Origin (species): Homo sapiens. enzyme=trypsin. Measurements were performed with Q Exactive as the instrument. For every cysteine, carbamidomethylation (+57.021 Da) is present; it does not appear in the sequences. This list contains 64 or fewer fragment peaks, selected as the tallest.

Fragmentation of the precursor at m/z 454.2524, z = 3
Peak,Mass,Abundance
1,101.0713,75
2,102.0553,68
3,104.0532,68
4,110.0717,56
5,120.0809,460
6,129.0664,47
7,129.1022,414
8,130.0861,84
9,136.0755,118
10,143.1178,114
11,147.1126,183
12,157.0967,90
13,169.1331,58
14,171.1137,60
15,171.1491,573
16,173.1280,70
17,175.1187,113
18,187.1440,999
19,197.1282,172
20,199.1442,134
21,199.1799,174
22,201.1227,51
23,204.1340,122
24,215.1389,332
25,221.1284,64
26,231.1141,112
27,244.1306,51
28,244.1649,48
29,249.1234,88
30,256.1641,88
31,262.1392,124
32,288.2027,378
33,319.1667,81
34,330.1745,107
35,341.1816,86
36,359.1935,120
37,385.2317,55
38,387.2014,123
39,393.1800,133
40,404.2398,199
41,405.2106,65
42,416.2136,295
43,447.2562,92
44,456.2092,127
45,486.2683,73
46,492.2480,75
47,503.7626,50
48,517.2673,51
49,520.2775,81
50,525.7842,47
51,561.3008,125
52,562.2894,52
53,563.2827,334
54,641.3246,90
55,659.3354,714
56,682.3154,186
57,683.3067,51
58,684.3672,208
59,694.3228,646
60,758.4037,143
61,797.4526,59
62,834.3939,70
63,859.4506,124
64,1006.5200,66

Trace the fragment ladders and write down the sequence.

The precursor m/z of 454.2524 at charge 3+ translates to a neutral mass of 1359.735 Da.

Beginning at water plus a proton (19.018), read the y ions from the C-terminus:
y1 147.1126: +128.0948 = K
y2 204.1340: +57.0214 = G
y4 447.2562: +243.1222 = a mass that would fit D + K, or R + S
y6 659.3354: +212.0792 = a mass that would fit D + P
y7 758.4037: +99.0683 = V
y8 859.4506: +101.0469 = T
y9 1006.5200: +147.0694 = F
The gap from the last y ion to the whole peptide (MH+) is 354.22, which corresponds to a gap, not read here

b ladder, starting at 1.007 for a proton, read from the N-terminus:
b2 199.1442: +198.1369 = possibly V + V
b3 256.1641: +57.0199 = G

Joining the ladders at b 256.1641 and y 1006.5200: 99.07 = V

Partial sequence: <gap 198.1369>GVFTV<gap 212.0792><gap 243.1222>GK.

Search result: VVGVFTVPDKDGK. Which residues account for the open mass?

VV weighs 198.137, for the gap of 198.1369.
PD weighs 212.080, for the gap of 212.0792.
KD weighs 243.122, for the gap of 243.1222.
The whole peptide comes to 1359.740 Da, against 1359.735 measured.

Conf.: confident, 99%
What each peak is: 147.1126 = y1 | 204.1340 = y2 | 447.2562 = y4 | 659.3354 = y6 | 330.1745 = y6^2 | 758.4037 = y7 | 859.4506 = y8 | 1006.5200 = y9 | 503.7626 = y9^2 | 199.1442 = b2 | 256.1641 = b3 | 129.1022 = y1-H2O | 130.0861 = y1-NH3 | 641.3246 = y6-H2O | 171.1491 = a2 | 341.1816 = internal-PDK | 405.2106 = internal-GVFT | 456.2092 = internal-PDKD | 120.0809 = imm. F
Likely co-fragmented peptide: LIRDEGLAVMDK, 3+, precursor 453.92. Ions: 262.1392 = y2 | 393.1800 = y3 | 492.2480 = y4 | 563.2827 = y5 | 684.3672 = b6 | 797.4526 = b7